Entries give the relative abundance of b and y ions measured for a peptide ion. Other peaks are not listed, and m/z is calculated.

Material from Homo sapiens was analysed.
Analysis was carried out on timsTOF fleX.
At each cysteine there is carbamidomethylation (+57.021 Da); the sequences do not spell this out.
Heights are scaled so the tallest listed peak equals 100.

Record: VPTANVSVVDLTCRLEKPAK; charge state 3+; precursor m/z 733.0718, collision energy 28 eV
369.2133 100 b4
483.2562 79 b5
582.3246 86 b6
764.9294 32 y13^2+
808.4454 99 y14^2+
877.9589 26 b16^2+
915.0011 77 y16^2+
942.0064 24 b17^2+
950.5197 72 y17^2+
982.5204 68 b10
1001.0435 78 y18^2+
1001.5561 48 y8
1049.5699 59 y19^2+

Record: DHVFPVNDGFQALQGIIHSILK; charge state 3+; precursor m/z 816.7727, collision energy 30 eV
460.3130 100 y4
499.2299 82 b4
597.3719 78 y5
710.4559 75 y6
823.5400 17 y7
924.4210 27 b8
926.4730 94 b17^2+
975.5440 42 y18^2+
1008.6201 72 y9
1095.0605 11 b20^2+
1098.6124 78 y20^2+
1128.5109 33 b10
1151.6025 55 b21^2+
1327.6066 35 b12

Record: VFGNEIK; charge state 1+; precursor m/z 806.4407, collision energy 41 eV
260.1969 66 y2
389.2395 75 y3
418.2085 43 b4
503.2824 36 y4
547.2511 62 b5
560.3038 100 y5
660.3351 58 b6
707.3723 56 y6

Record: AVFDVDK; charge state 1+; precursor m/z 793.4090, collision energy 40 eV
318.1812 18 b3
361.2082 34 y3
433.2082 100 b4
476.2351 36 y4
532.2766 43 b5
623.3035 36 y5
647.3035 35 b6

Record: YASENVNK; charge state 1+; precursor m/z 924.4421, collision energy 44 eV
322.1397 42 b3
474.2671 84 y4
565.2253 51 b5
603.3097 100 y5
664.2937 73 b6
690.3417 10 y6

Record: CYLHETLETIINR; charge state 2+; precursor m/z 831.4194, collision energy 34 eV
289.1619 36 y2
402.2459 94 y3
574.2442 32 b4
703.2868 71 b5
745.4203 30 y6
858.5043 100 y7
959.5520 38 y8
1046.4612 55 b8
1487.7198 37 b12